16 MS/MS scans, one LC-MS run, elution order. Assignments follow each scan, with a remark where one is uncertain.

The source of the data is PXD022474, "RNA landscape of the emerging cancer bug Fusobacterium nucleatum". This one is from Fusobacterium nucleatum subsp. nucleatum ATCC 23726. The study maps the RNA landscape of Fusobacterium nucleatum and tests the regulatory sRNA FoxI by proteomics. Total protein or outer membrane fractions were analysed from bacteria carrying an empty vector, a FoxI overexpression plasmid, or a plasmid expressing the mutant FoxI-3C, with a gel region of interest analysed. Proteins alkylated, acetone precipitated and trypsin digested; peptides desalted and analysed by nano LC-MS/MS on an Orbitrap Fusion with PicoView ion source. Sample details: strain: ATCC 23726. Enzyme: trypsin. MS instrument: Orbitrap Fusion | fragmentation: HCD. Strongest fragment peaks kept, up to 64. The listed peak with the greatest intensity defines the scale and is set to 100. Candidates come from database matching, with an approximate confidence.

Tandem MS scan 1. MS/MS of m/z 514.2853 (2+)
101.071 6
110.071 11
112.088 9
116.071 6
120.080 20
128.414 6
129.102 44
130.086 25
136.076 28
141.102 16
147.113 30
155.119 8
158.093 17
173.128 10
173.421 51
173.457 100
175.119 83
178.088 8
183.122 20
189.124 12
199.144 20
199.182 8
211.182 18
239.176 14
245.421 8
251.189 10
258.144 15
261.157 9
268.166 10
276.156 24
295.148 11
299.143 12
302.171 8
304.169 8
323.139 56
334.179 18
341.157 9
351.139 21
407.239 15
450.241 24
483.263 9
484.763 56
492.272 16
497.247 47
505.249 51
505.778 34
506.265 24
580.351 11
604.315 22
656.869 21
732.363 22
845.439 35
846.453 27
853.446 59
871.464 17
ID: [Delta:H(2)C(2)]-RLQVGTGDR (85%)
Intensity explained: 26%
Peak identities:
175.119,y1
604.315,y6
732.363,y7
845.439,y8
183.122,b1
580.351,b5
853.446,b8
158.093,y1-NH3
407.239,b3-NH3
505.778,p-NH3++
258.144,int VGT
101.071,imm Q

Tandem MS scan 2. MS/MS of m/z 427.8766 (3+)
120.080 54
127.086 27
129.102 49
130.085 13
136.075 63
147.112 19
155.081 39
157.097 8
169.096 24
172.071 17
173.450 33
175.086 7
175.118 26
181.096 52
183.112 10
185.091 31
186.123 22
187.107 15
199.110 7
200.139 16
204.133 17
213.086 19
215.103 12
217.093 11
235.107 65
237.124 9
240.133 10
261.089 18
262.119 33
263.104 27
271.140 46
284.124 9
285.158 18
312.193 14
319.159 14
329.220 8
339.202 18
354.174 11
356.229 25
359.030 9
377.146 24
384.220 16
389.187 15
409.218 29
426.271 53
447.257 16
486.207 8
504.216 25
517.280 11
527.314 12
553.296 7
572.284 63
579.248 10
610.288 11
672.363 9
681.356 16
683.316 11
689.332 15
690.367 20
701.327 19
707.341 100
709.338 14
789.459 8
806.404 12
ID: VDFNVPM[Dioxidation]KDGK (90%)
Intensity explained: 31%
Peak identities:
147.112,y1
204.133,y2
319.159,y3
447.257,y4
610.288,y5
707.341,y6
354.174,y6++
806.404,y7
215.103,b2
129.102,y1-H2O
130.085,y1-NH3
186.123,y2-H2O
689.332,y6-H2O
187.107,a2
377.146,int DFN
389.187,int PM[Dioxidation]K
504.216,int PM[Dioxidation]KD
120.080,imm F

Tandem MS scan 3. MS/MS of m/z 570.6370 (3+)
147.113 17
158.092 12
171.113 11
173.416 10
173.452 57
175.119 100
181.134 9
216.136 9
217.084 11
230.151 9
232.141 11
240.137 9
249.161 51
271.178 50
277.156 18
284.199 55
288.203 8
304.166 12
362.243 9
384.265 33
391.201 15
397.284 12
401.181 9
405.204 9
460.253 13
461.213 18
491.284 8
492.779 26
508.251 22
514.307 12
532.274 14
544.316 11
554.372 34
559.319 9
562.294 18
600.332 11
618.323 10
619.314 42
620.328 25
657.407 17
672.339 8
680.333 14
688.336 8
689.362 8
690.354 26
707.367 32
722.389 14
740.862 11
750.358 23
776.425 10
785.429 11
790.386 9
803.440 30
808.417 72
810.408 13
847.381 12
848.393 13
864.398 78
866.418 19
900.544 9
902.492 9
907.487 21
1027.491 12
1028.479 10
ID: TKIEW[Dioxidation]LVTSEESKK (85%)
Intensity explained: 23%
Peak identities:
147.113,y1
362.243,y3
491.284,y4
620.328,y5
707.367,y6
808.417,y7
907.487,y8
230.151,b2
690.354,b5
803.440,b6
902.492,b7
689.362,y6-H2O
790.386,y7-H2O
672.339,b5-H2O
785.429,b6-H2O

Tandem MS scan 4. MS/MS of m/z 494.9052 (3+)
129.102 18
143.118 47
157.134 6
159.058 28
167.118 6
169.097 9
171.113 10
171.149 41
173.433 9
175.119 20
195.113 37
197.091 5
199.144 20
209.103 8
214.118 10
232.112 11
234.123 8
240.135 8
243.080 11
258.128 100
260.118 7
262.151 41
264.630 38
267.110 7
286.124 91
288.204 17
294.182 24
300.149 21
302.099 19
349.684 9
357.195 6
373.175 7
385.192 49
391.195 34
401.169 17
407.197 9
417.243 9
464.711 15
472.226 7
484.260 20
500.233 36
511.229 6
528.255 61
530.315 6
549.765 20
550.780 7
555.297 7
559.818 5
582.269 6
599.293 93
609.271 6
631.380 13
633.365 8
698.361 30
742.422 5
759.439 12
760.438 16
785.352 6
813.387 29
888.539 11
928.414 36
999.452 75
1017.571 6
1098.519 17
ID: [Delta:H(2)C(2)]-VC[Carbamidomethyl]VVADDVAHESR (90%)
Intensity explained: 76%
Peak identities:
175.119,y1
262.151,y2
391.195,y3
528.255,y4
264.630,y4++
599.293,y5
300.149,y5++
698.361,y6
349.684,y6++
813.387,y7
407.197,y7++
928.414,y8
464.711,y8++
999.452,y9
500.233,y9++
1098.519,y10
549.765,y10++
286.124,b2
385.192,b3
484.260,b4
555.297,b5
785.352,b7
511.229,y4-NH3
582.269,y5-NH3
258.128,a2
357.195,a3
143.118,int VA-CO
171.113,int VA
171.149,int VV-CO
199.144,int VV
209.103,int AH
267.110,int HE
302.099,int ADD
401.169,int VADD

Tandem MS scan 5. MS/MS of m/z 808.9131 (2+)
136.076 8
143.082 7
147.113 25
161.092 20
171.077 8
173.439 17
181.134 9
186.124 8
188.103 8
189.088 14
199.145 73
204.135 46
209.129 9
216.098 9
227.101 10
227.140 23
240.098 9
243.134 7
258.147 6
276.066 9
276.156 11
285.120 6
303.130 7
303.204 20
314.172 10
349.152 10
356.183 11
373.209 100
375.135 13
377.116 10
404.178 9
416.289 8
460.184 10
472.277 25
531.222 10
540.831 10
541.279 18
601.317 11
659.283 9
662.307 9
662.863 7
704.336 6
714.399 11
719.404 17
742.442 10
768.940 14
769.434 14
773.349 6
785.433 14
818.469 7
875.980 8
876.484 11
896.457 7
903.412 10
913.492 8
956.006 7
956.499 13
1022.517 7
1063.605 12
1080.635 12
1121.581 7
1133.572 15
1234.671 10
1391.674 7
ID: [Acetyl]-AIEQGYQALEVPEK (85%)
Intensity explained: 46%
Peak identities:
147.113,y1
276.156,y2
373.209,y3
472.277,y4
601.317,y5
714.399,y6
785.433,y7
913.492,y8
1133.572,y10
227.140,b2
356.183,b3
704.336,b6
903.412,b8
258.147,y2-H2O
896.457,y8-NH3
209.129,b2-H2O
199.145,a2
227.101,int PE
243.134,int IE
314.172,int ALE
349.152,int QGY
136.076,imm Y

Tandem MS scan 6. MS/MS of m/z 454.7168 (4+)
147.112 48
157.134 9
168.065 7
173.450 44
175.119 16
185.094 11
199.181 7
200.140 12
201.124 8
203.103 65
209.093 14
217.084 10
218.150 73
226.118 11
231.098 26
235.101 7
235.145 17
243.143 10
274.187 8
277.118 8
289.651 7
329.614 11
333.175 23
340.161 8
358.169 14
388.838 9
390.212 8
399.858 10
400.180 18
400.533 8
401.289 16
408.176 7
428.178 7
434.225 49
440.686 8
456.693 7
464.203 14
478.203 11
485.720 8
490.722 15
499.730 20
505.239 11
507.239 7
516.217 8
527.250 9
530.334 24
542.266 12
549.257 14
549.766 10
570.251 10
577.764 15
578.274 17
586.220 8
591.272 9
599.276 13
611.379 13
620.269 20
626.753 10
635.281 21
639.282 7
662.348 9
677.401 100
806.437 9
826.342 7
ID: no reliable match

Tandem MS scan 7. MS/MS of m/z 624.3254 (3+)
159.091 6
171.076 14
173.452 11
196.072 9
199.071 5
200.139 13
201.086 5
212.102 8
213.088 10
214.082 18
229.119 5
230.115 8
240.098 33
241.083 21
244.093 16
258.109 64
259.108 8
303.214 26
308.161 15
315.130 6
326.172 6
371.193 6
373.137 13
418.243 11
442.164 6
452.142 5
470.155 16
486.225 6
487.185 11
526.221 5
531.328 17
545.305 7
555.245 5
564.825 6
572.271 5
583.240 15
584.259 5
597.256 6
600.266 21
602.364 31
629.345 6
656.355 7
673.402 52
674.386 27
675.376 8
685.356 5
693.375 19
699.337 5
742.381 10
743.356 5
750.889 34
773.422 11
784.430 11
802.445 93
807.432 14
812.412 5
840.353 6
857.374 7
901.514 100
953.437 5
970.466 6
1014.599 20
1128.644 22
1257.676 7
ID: [Carbamyl]-TNINGAENIVEAAIDRK (70%)
Peak identities:
303.214,y2
418.243,y3
531.328,y4
602.364,y5
673.402,y6
802.445,y7
901.514,y8
1014.599,y9
1128.644,y10
564.825,y10++
1257.676,y11
629.345,y11++
693.375,y13++
259.108,b2
857.374,b8
970.466,b9
784.430,y7-H2O
656.355,y12-NH3++
840.353,b8-NH3
953.437,b9-NH3
201.086,int AE
229.119,int VE
240.098,int GAE-H2O
244.093,int EN
258.109,int GAE
315.130,int AEN
371.193,int VEAA

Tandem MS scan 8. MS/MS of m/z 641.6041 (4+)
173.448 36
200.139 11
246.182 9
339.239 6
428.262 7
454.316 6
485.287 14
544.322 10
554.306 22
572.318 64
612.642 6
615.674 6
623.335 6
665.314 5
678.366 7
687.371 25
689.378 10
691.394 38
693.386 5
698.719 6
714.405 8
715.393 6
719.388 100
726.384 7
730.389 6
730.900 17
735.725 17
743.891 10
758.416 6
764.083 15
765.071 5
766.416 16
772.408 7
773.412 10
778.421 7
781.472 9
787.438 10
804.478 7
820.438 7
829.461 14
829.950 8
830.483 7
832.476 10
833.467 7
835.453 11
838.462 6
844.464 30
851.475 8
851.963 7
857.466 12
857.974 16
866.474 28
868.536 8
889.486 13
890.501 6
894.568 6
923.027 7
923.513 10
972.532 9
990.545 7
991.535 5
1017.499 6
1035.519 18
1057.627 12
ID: RSAIGSFLGTLSPLKPGDLGAQIVK with a calcium ion in place of two protons (+37.947 Da) (unlocalised) (90%)
Peak identities:
246.182,y2
1035.519,y10
687.371,y13++
730.900,y14++
787.438,y15++
866.474,y17++
923.027,y18++
615.674,y18+++
428.262,b4
485.287,b5
572.318,b6
719.388,b7
832.476,b8
889.486,b9
990.545,b10
612.642,b18+++
735.725,b22+++
773.412,b23+++
1017.499,y10-H2O
678.366,y13-H2O++
778.421,y15-H2O++
829.461,y16-NH3++
857.466,y17-H2O++
554.306,b6-H2O
972.532,b10-H2O
804.478,b16-H2O++
833.467,b17-NH3++
544.322,a6
691.394,a7
339.239,int PLK
857.974,y17-H2O++ isotope

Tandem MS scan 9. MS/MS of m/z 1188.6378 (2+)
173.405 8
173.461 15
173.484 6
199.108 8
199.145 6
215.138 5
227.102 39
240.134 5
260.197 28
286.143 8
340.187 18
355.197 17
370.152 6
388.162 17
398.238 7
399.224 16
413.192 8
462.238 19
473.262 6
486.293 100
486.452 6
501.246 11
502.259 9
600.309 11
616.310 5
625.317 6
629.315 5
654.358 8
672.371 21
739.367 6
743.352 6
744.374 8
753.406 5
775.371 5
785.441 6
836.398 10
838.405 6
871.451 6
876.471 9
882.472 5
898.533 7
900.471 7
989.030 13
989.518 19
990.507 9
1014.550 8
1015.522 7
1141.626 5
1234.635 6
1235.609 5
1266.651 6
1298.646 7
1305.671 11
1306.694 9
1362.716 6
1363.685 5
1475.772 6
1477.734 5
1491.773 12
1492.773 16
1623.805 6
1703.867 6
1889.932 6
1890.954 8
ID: LGLDPEKFNGYKDLLWPELK isolated at M+1 (95%)
Intensity explained: 43%
Peak identities:
260.197,y2
486.293,y4
672.371,y5
785.441,y6
898.533,y7
1475.772,y12
989.030,y16++
399.224,b4
625.317,b6
753.406,b7
900.471,b8
1234.635,b11
1362.716,b12
1477.734,b13
739.367,b13++
1703.867,b15
654.358,y5-H2O
882.472,b8-H2O
340.187,int PEL
355.197,int PEK
616.310,int PEKFN

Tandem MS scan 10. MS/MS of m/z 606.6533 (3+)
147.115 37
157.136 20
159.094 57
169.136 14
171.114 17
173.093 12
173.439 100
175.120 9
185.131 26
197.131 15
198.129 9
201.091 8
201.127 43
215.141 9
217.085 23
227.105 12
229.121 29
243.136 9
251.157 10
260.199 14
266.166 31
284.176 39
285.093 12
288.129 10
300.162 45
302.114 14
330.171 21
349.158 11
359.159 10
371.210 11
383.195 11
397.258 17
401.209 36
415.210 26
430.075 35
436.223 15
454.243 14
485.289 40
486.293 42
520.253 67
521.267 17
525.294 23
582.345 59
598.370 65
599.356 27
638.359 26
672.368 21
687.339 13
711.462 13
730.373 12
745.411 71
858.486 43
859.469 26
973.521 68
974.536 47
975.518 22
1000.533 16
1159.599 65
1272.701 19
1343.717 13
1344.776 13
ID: AATDIALWDLYGQLHK isolated at M+3 (90%)
Intensity explained: 40%
Peak identities:
147.115,y1
284.176,y2
397.258,y3
582.345,y5
745.411,y6
858.486,y7
973.521,y8
1159.599,y9
1272.701,y10
1343.717,y11
672.368,y11++
359.159,b4
266.166,y2-H2O
454.243,b5-H2O
638.359,b7-H2O
330.171,int TDI
371.210,int ALW
401.209,int ATDI
159.094,imm W

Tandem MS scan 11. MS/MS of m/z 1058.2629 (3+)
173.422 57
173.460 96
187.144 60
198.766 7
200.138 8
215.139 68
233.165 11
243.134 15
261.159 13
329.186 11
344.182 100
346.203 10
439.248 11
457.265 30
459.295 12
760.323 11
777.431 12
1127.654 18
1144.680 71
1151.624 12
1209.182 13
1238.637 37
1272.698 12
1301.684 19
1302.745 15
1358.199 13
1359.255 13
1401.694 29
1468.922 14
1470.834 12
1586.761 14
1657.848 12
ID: TIEIIGEYSNILKDNPVKPSLAGLFIQAK isolated at M+1 (50%); or TIEIIGEYSN[Deamidated]ILKDNPVKPSLAGLFIQAK (5%)
Deamidation and a 13C precursor both add about 1 Da.
Peak identities, assuming the first:
346.203,y3
459.295,y4
1144.680,y11
215.139,b2
344.182,b3
457.265,b4
200.138,y2-H2O
329.186,y3-NH3
1127.654,y11-NH3
1470.834,y27-NH3++
439.248,b4-H2O
187.144,a2
233.165,int LF-CO
243.134,int IE
261.159,int LF

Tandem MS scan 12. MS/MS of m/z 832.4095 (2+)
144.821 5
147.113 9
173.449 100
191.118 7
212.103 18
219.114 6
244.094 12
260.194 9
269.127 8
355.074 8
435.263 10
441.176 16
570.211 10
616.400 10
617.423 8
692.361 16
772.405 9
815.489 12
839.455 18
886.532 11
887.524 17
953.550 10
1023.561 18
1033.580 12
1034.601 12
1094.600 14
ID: [Delta:H(2)C(2)]-GGAGGDEAALFAADLFR (90%)
Intensity explained: 33%
Peak identities:
435.263,y3
692.361,y6
839.455,y7
1023.561,y9
1094.600,y10
212.103,b3
269.127,b4
441.176,b6
570.211,b7

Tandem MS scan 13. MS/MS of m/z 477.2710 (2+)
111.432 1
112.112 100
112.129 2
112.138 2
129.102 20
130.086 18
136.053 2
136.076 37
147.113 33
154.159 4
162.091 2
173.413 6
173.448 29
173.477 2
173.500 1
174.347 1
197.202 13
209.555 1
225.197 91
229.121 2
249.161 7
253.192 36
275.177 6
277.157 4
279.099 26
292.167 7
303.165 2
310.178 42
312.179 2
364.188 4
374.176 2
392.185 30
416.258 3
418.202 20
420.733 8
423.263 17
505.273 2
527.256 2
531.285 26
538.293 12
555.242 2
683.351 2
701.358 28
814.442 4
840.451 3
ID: [Delta:H(2)C(2)]-ILYDLYK (90%)
Intensity explained: 82%
Peak identities:
147.113,y1
310.178,y2
423.263,y3
538.293,y4
701.358,y5
814.442,y6
253.192,b2
416.258,b3
531.285,b4
129.102,y1-H2O
130.086,y1-NH3
292.167,y2-H2O
683.351,y5-H2O
112.112,a1
225.197,a2
229.121,int DL
249.161,int LY-CO
277.157,int LY
279.099,int YD
392.185,int LYD
136.076,imm Y

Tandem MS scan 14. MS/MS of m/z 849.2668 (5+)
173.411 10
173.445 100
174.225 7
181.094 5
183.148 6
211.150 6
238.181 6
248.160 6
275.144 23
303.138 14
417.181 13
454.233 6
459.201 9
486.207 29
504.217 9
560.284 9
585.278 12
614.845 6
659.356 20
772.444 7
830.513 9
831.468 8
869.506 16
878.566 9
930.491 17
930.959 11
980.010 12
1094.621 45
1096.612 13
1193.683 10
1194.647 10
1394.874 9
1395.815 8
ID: IQTEHLPIEKLESPDEIFVPLLQHIGAPLNPLVNVGDR isolated at M+1 (30%); or IQTEHLPIEKLESPDEIFVPLLQHIGAPLNPIVNVGDR isolated at M+1 (30%)
These differ only by I and L, which have the same mass.
Peak identities, assuming the first:
560.284,y5
659.356,y6
772.444,y7
869.506,y8
1096.612,y10
1193.683,y11
930.491,b16++
454.233,b4-H2O

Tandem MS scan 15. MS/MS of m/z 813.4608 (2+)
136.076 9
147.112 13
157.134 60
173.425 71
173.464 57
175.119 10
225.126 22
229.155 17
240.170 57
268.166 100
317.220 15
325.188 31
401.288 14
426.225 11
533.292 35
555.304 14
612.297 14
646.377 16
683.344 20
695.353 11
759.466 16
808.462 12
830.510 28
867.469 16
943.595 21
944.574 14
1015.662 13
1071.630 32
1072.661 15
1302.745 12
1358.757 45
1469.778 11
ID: [Delta:H(2)C(2)]-IQGTEGALALISEAVK (90%)
Intensity explained: 59%
Peak identities:
147.112,y1
317.220,y3
533.292,y5
646.377,y6
759.466,y7
830.510,y8
943.595,y9
1071.630,y11
1358.757,y14
268.166,b2
325.188,b3
612.297,b6
683.344,b7
867.469,b9
229.155,y2-NH3
1469.778,y15-NH3
240.170,a2

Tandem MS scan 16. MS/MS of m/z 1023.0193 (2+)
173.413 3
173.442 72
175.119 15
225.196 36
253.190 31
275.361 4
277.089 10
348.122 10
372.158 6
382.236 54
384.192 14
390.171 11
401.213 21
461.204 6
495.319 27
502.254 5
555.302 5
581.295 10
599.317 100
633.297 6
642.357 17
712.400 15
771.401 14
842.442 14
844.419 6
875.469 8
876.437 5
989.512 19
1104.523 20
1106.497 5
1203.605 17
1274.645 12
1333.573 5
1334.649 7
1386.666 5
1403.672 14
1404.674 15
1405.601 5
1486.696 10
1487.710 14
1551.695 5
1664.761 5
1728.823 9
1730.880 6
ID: [Delta:H(2)C(2)]-ILELM[Oxidation]EAVDNYIPTPER (90%)
Intensity explained: 74%
Peak identities:
175.119,y1
401.213,y3
502.254,y4
599.317,y5
712.400,y6
875.469,y7
989.512,y8
1104.523,y9
1203.605,y10
1274.645,y11
1403.672,y12
253.190,b2
382.236,b3
495.319,b4
642.357,b5
771.401,b6
842.442,b7
384.192,y3-NH3
581.295,y5-H2O
1386.666,y12-NH3
225.196,a2
348.122,int M[Oxidation]EA
372.158,int ELM[Oxidation]-H2O
390.171,int ELM[Oxidation]
461.204,int LM[Oxidation]EA
1404.674,y12 isotope